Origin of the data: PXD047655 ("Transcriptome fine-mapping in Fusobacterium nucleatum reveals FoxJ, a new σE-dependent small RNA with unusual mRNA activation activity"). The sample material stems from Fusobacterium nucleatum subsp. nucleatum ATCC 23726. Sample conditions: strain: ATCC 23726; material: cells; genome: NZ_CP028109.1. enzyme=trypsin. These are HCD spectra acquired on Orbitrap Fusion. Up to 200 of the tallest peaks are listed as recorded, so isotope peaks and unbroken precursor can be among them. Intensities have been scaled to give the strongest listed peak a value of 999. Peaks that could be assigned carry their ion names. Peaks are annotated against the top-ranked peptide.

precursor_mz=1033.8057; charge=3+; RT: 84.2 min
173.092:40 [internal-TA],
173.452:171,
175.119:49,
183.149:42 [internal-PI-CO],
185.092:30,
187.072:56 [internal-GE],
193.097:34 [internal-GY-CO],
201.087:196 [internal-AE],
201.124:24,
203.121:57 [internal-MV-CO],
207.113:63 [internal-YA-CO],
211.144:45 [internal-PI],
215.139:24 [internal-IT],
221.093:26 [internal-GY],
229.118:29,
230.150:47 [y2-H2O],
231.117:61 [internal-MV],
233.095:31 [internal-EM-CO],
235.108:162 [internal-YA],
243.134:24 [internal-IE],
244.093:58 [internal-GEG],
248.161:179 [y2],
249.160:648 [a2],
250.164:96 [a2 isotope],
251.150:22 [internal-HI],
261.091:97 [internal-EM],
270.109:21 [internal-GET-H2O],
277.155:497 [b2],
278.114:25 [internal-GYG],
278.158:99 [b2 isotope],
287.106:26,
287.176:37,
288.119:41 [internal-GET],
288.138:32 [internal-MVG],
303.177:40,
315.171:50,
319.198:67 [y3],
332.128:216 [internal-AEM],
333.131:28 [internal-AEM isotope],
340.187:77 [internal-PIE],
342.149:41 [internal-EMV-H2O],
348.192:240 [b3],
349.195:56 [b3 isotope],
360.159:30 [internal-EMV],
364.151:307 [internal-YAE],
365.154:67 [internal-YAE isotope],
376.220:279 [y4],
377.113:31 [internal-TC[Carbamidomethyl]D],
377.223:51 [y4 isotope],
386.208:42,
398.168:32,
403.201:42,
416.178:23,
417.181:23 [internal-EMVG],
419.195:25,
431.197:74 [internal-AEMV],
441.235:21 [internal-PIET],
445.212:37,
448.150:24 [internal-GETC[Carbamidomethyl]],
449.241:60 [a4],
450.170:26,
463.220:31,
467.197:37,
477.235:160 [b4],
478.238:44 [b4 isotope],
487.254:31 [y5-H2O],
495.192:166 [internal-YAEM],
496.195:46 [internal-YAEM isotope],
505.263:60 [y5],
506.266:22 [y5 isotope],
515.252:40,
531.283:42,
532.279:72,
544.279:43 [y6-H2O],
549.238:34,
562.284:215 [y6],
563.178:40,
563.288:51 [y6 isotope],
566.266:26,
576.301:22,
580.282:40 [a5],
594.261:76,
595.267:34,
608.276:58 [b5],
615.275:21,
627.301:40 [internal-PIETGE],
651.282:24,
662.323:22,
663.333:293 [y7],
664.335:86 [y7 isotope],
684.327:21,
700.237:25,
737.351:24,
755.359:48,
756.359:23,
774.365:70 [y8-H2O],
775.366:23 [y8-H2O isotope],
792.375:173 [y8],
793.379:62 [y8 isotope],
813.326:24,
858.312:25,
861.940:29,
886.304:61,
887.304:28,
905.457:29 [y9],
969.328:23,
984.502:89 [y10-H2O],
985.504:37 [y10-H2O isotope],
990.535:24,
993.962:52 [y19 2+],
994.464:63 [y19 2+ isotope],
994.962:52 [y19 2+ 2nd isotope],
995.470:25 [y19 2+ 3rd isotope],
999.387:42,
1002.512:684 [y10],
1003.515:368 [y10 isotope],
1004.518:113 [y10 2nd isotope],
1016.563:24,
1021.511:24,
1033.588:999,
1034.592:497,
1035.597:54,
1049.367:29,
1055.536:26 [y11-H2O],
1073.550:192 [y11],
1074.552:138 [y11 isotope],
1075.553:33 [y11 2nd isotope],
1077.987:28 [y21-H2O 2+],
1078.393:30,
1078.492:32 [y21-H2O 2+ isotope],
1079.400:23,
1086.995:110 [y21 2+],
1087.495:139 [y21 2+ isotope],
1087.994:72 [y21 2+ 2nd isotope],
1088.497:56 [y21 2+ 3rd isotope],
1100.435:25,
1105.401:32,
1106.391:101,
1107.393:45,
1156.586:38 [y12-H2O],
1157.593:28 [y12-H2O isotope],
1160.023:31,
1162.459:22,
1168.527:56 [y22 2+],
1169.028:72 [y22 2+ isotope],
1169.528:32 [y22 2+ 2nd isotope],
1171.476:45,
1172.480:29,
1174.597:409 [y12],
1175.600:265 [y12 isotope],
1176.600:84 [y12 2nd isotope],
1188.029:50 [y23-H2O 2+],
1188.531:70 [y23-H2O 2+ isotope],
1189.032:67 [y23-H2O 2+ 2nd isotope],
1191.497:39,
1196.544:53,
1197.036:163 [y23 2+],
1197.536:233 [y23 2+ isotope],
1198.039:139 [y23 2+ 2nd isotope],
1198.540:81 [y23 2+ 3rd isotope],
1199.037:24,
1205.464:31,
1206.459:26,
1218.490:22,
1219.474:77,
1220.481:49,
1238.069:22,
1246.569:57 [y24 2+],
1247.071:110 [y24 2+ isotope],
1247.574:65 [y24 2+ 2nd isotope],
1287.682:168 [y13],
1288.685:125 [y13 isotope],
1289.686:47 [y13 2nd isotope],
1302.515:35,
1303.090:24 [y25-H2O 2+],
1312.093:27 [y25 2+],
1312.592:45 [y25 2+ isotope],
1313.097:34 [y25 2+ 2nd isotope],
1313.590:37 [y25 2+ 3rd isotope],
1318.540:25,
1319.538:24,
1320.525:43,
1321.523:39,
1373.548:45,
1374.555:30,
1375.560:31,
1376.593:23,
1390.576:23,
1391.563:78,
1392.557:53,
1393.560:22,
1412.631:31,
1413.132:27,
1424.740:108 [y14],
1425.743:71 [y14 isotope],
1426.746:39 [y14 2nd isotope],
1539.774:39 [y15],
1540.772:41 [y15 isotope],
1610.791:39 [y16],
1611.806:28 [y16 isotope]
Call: IYAEMVGYGETC[Carbamidomethyl]DAN[Deamidated]HITAPIETGEGATK - confident, 98%
PTMs: carbamidomethylation on C12 and deamidation on N15 | Calculated mass: 3098.3849 Da | Matched intensity: 72% | Protein's organism: Fusobacterium nucleatum | Measured neutral mass: 3098.395 Da | Stretches of unproven order: I1-Y2, G9-E10, T11-D13, T28-K29